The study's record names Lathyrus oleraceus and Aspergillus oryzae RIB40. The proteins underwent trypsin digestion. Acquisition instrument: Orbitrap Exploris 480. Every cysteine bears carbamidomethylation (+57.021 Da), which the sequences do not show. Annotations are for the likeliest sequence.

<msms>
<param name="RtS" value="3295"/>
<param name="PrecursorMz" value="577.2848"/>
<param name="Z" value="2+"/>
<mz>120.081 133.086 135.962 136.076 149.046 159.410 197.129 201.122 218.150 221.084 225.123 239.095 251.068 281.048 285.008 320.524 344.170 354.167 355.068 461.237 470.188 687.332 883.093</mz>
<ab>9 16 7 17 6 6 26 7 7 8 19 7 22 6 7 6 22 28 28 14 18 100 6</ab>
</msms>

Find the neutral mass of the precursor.
(m/z − 1.00728) × 2 = 1152.555 Da.

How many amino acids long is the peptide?
11 residues long.

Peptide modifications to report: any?
Yes. What should be reported: cyclisation to pyroglutamate on the N-terminus.

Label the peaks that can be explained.
mz,ion
197.129,a2
201.122,y2-NH3
218.150,y2
225.123,b2
344.170,y7^2
354.167,b3
461.237,y5
470.188,int PEGAD
687.332,y7

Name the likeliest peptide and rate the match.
{"[Gln->pyro-Glu]-QLELPEGADAK": 0.90}